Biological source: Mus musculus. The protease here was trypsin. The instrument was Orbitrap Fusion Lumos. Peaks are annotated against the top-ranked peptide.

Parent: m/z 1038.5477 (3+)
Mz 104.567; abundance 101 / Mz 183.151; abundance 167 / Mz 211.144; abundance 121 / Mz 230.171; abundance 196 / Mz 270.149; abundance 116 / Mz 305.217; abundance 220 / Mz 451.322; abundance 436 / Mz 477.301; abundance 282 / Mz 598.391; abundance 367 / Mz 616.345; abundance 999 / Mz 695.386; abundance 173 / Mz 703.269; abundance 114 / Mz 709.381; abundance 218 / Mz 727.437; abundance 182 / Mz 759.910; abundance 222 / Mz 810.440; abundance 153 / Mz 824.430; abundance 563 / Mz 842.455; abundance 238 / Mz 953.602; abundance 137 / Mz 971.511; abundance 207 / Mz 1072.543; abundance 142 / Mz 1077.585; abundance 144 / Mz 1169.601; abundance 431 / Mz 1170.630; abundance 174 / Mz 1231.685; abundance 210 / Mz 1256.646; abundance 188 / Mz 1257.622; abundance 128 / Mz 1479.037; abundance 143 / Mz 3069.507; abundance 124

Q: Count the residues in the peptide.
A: 18 residues long.

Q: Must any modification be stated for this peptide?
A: Affirmative: a TMTpro tag on the N-terminus, a TMTpro tag on K2 and a TMTpro tag on K18.

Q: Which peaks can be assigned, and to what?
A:
- 451.322: y1 +K[+304.2071]
- 598.391: y2 +F
- 727.437: y3 +E
- 842.455: y4 +D
- 971.511: y5 +E
- 1072.543: y6 +T
- 1169.601: y7 +P
- 1256.646: y8 +S
- 953.602: b3 +[+304.2071]-TK[+304.2071]D
- 477.301: b3²⁺
- 1231.685: b5 +YD
- 616.345: b5²⁺
- 709.381: b6²⁺ +W
- 759.910: b7²⁺ +T
- 824.430: b8²⁺ +E
- 183.151: internal PL-CO
- 211.144: internal PL
- 305.217: cleaved tag

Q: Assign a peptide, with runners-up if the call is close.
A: [+304.2071]-TK[+304.2071]DYDWTEPLSPTEDEFK[+304.2071]
Estimated probability: 99%
Runners-up: -